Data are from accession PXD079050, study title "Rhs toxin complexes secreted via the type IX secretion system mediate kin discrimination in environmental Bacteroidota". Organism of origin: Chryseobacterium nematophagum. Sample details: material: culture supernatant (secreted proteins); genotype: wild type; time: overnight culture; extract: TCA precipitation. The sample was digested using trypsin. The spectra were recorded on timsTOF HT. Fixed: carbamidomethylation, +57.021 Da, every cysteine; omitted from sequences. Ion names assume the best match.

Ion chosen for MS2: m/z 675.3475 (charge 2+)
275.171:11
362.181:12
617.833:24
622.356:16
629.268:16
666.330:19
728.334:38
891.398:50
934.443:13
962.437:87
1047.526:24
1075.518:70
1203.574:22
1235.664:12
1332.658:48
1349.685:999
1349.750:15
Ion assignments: 275.171 y2, 622.356 y5, 617.833 y10^2, 629.268 b5, 728.334 b6, 891.398 b7, 962.437 b8, 1075.518 b9, 1203.574 b10, 934.443 a8, 1047.526 a9, 666.330 parent-H2O^2, 1349.685 parent
Candidate: DRNNEVYAIQK
Estimated confidence: 99%
Close rivals: none in contention
Mass error: +5.1 ppm
Cleavages seen: 7 of 10
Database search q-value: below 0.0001
Measured neutral mass: 1348.680 Da
Order not fixed by the main ion series: R2-E5